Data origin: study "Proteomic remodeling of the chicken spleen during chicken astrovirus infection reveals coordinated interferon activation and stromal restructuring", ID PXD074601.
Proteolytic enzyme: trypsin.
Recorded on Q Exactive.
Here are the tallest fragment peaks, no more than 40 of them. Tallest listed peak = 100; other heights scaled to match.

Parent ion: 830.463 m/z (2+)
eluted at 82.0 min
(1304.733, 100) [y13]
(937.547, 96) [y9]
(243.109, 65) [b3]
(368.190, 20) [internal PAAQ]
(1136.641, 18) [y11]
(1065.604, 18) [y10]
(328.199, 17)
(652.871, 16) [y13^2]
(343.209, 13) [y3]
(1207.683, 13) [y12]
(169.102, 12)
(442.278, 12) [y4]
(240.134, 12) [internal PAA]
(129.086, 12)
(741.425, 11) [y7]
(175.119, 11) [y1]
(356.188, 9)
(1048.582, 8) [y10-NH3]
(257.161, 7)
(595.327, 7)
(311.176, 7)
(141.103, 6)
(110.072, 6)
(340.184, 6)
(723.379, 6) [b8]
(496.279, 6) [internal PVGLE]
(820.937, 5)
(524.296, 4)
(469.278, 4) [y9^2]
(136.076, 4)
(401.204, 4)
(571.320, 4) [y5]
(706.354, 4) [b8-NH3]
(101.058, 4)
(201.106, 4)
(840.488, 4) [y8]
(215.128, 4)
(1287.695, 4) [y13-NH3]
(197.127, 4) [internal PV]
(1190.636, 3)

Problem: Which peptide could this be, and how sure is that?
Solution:
- AGNLPAAQPVGLEVPAR - 0.99

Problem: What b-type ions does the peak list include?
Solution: b3 and b8.